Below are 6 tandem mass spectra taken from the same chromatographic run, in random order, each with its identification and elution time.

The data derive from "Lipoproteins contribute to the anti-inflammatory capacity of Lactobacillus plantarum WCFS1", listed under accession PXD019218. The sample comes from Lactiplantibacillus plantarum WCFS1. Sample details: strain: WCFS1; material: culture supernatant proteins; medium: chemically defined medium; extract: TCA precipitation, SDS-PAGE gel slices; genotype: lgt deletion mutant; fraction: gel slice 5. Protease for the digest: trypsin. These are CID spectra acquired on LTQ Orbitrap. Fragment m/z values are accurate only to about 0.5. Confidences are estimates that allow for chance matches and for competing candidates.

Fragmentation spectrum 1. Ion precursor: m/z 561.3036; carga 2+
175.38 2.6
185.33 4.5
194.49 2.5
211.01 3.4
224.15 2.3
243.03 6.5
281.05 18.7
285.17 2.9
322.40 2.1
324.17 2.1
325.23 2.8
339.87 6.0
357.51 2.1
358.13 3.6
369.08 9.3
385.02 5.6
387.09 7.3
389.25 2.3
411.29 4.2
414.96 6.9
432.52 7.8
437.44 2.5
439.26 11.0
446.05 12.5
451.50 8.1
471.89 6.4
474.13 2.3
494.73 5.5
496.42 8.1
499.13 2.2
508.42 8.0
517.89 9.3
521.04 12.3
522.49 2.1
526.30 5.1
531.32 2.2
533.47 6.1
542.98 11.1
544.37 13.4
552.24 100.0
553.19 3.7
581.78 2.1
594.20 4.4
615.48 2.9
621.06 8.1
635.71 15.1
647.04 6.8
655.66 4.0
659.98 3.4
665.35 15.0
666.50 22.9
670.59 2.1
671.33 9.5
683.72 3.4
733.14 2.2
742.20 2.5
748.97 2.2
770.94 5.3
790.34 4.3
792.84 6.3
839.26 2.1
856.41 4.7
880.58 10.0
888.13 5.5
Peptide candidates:
  QIDVTNYLR, good, 85%
Fragment matches:
mz,ion
175.38,y(1)
224.15,b(2)-H2O
439.26,b(4)-NH3
451.50,y(3)
552.24,prec-H2O++
666.50,y(5)
671.33,b(6)
880.58,y(7)
Eluted at 31.4 min

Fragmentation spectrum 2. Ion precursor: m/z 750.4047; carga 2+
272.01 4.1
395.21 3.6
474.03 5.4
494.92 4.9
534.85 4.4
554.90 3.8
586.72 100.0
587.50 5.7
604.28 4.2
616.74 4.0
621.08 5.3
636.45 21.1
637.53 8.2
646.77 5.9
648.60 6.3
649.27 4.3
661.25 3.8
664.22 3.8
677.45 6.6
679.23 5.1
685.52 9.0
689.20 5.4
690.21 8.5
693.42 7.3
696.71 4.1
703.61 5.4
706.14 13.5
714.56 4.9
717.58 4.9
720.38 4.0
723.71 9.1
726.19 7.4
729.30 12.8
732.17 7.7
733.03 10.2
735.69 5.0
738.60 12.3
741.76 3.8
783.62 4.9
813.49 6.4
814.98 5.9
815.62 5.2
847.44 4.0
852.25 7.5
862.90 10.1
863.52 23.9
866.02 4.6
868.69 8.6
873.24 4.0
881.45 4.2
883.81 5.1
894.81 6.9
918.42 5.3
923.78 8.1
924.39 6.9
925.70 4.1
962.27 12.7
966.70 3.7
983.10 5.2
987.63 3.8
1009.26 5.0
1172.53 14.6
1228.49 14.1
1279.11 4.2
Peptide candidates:
  LDVPLVNQM(+15.99)TTPR, firm, 99%
Fragment matches:
mz,ion
272.01,y(2)
474.03,y(4)
586.72,y(10)++
604.28,y(5)-NH3
621.08,y(5)
636.45,y(11)++
732.17,y(6)-NH3
863.52,y(7)
962.27,y(8)
1172.53,y(10)
1228.49,b(11)
Eluted at 28.4 min

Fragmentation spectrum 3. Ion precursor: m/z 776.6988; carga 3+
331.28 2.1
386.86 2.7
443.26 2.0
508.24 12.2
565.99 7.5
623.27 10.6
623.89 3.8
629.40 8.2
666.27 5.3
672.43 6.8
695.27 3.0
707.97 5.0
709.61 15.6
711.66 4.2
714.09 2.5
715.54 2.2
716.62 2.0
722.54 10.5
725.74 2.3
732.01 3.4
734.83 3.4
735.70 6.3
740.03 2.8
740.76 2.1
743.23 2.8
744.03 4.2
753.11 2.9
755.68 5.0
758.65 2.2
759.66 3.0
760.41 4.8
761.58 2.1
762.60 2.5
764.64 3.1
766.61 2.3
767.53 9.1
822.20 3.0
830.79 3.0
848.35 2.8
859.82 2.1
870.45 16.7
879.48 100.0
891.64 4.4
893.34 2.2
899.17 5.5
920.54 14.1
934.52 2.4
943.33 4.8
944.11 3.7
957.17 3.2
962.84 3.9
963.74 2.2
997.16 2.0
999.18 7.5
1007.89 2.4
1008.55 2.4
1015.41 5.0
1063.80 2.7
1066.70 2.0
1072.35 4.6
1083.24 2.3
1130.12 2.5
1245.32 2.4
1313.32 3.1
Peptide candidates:
  ALEEKPQTADDDNESQPERR, firm, 99%
Fragment matches:
mz,ion
331.28,y(2)
508.24,y(8)++
623.27,y(10)++
629.40,y(16)+++
709.61,y(18)-H2O+++
870.45,y(15)-H2O++
879.48,y(15)++
1015.41,y(8)
Eluted at 10.0 min

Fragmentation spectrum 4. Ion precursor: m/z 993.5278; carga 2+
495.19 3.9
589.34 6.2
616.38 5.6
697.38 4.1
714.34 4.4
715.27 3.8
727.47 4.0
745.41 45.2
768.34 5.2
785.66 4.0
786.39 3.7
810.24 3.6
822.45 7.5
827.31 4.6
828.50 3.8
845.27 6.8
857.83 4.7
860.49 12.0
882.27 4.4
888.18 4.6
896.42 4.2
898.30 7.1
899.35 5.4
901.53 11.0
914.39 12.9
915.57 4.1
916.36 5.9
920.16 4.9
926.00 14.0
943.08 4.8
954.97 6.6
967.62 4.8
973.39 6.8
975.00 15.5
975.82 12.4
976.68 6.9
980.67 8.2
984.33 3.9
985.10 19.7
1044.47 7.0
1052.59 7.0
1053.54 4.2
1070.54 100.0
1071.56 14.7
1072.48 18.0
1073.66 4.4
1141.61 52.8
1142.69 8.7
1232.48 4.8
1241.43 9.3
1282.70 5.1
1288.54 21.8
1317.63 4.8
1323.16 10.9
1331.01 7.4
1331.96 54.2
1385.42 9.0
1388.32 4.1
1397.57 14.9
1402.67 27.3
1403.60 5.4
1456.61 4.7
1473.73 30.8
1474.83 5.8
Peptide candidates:
  IASAGIANFAPLDEQNAKR, firm, 99%
Fragment matches:
mz,ion
495.19,b(6)-H2O
616.38,y(5)
727.47,y(6)-H2O
745.41,y(6)
822.45,y(15)++
860.49,y(7)
901.53,y(17)++
916.36,b(10)
973.39,y(8)
1052.59,y(9)-H2O
1070.54,y(9)
1071.56,y(9) M+1
1141.61,y(10)
1142.69,y(10) M+1
1288.54,y(11)
1402.67,y(12)
1403.60,y(12) M+1
1456.61,y(13)-NH3
1473.73,y(13)
1474.83,y(13) M+1
Eluted at 30.2 min

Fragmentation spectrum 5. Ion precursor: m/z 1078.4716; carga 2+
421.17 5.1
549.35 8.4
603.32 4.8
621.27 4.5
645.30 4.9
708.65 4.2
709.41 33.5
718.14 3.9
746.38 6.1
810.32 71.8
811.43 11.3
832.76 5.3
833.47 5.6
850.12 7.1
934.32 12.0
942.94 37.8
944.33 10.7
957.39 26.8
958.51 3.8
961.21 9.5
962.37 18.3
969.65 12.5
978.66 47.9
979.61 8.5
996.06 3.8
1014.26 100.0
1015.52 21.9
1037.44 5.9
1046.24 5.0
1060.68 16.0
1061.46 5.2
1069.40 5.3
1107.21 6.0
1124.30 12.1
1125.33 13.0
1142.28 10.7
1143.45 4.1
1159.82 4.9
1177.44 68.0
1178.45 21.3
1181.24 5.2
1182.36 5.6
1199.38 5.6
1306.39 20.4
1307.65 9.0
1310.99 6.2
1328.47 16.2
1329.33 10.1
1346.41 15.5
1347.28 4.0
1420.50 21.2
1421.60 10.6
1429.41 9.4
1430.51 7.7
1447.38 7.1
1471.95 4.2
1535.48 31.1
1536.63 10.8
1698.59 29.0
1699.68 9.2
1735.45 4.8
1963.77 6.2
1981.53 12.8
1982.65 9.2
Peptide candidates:
  TVAWYDNEYGFTC(+57.02)QM(+15.99)VR, firm, 99%
Fragment matches:
mz,ion
421.17,y(3)
549.35,y(4)
603.32,b(5)-H2O
621.27,b(5)
709.41,y(5)
718.14,b(6)-H2O
810.32,y(6)
811.43,y(6) M+1
833.47,b(7)-NH3
942.94,y(14)++
957.39,y(7)
958.51,y(7) M+1
961.21,b(8)-H2O
962.37,b(8)-NH3
978.66,y(15)++
1014.26,y(8)
1069.40,prec-H2O++
1124.30,b(9)-H2O
1125.33,b(9)-NH3
1142.28,b(9)
1143.45,b(9) M+1
1177.44,y(9)
1178.45,y(9) M+1
1181.24,b(10)-H2O
1182.36,b(10)-NH3
1199.38,b(10)
1306.39,y(10)
1328.47,b(11)-H2O
1329.33,b(11)-H2O M+1
1346.41,b(11)
1347.28,b(11) M+1
1420.50,y(11)
1421.60,y(11) M+1
1429.41,b(12)-H2O
1447.38,b(12)
1535.48,y(12)
1536.63,y(12) M+1
1698.59,y(13)
1699.68,y(13) M+1
1735.45,b(14)
1963.77,b(16)-H2O
1981.53,b(16)
1982.65,b(16) M+1
Eluted at 35.2 min

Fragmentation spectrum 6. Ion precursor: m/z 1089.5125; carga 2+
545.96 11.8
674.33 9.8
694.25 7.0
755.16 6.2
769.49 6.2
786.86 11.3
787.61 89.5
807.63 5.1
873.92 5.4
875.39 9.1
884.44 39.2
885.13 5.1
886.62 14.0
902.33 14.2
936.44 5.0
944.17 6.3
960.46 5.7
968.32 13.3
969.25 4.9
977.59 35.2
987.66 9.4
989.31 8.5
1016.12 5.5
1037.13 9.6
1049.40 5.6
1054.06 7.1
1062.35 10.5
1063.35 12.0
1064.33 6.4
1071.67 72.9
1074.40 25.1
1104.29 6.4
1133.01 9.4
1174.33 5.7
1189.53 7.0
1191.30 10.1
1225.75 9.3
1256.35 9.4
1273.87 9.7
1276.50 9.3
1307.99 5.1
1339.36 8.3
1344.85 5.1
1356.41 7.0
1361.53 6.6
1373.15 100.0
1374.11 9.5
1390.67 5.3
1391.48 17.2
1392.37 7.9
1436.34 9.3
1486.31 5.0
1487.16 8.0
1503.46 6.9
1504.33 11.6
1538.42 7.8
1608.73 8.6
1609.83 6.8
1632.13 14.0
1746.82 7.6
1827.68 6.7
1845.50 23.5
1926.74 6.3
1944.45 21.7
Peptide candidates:
  (-17.03)-QIWDNDM(+15.99)SDSTVLQNVVSK, firm, 98%
Fragment matches:
mz,ion
545.96,y(5)
674.33,y(6)
755.16,b(6)
787.61,y(7)
875.39,y(16)-H2O++
884.44,y(16)++
885.13,b(7)-NH3
886.62,y(8)
902.33,b(7)
968.32,y(17)-H2O++
977.59,y(17)++
987.66,y(9)
989.31,b(8)
1074.40,y(10)
1104.29,b(9)
1174.33,b(10)-NH3
1189.53,y(11)
1191.30,b(10)
1276.50,y(12)
1391.48,b(12)
1392.37,b(12) M+1
1486.31,b(13)-H2O
1504.33,b(13)
1746.82,b(15)
1827.68,b(16)-H2O
1845.50,b(16)
1926.74,b(17)-H2O
Eluted at 41.6 min